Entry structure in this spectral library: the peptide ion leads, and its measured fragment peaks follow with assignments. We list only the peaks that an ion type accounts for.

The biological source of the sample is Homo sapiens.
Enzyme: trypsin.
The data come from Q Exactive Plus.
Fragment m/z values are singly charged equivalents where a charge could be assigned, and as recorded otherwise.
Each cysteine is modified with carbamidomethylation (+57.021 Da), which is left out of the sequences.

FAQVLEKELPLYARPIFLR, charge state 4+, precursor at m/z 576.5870
101.071: 6 = Imm-Q
120.081: 53 = Imm-F
136.076: 3 = Imm-Y
175.119: 5 = y1
191.118: 16 = a2
219.112: 8 = b2
347.170: 3 = b3
574.850: 6 = y9++
744.443: 12 = y12++
873.013: 6 = y14++
945.497: 8 = b8
1035.607: 11 = y8
1245.746: 100 = y10
1615.966: 18 = y13
1858.091: 26 = y15
1957.168: 24 = y16
2068.200: 53 = y17-NH3
2085.218: 24 = y17
2156.256: 47 = y18
Conf.: confident, 99%